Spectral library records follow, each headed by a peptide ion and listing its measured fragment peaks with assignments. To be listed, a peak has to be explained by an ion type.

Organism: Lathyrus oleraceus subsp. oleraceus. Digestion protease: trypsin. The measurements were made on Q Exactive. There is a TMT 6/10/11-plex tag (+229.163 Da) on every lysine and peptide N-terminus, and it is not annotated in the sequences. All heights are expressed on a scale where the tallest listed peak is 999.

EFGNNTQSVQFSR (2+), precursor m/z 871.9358
112.087 104 "R-17 immonium"
120.081 194 "F immonium"
158.092 129 "y1-17"
175.119 433 "y1"
230.170 999 "intact tag"
245.124 192 "y2-17"
262.151 93 "y2"
315.166 119 "internal QSV"
331.217 599 "a1"
359.212 766 "b1"
478.286 206 "a2"
506.280 239 "b2"
537.280 164 "y4"
563.303 182 "b3"
677.345 362 "b4"
723.377 109 "y6"
791.388 382 "b5"
851.437 182 "y7"
874.425 278 "b6-18"
892.435 240 "b6"
952.483 91 "y8"
1020.495 142 "b7"
1089.518 277 "b8-18"
1107.526 152 "b8"
1237.594 294 "y11"
1384.661 434 "y12"
1742.868 552 "precursor"
Probability: 0.99